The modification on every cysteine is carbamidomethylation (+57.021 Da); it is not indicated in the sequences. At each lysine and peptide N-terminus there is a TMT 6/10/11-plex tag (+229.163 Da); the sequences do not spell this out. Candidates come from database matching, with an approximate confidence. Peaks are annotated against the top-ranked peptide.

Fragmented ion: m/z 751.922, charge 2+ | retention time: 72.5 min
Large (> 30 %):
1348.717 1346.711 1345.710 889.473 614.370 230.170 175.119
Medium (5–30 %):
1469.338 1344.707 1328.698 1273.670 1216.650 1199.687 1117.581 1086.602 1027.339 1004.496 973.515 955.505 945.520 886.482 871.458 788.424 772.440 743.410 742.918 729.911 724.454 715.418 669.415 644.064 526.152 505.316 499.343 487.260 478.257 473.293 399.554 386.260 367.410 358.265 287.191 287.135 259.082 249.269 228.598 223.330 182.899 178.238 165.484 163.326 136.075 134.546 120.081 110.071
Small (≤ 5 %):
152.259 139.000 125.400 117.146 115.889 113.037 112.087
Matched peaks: 889.473 y8, 614.370 b4, 175.119 y1, 230.170 tag ion, 1086.602 b9, 1004.496 y9, 386.260 b2, 973.515 b8, 1117.581 y10, 499.343 b3, 287.191 b1, 1199.687 b10, 742.918 precursor-H2O 2+, 358.265 a2, 743.410 precursor-NH3 2+, 945.520 a8, 788.424 y7, 886.482 b7, 715.418 b5, 1216.650 y11, 772.440 b6, 955.505 b8-H2O, 871.458 y8-H2O, 287.135 y2-NH3, 112.087 imm R-NH3
Interpretation: GVIDTGNSLIER - 99%
Modifications: only the fixed ones; Calculated monoisotopic mass: 1501.8303 Da; Intensity explained: 56%; Cleavages seen: 11 of 11; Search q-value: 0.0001; Protein: Spectrin alpha, non-erythrocytic 1 (SPTAN1, A0ABI8AFI9); Location: 1613-1624; Taxon: Felis catus; Stretches of unproven order: none

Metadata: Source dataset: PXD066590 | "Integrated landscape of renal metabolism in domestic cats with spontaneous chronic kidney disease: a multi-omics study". The biological material was derived from Felis catus. Protease: trypsin. Spectra from Orbitrap Fusion Lumos.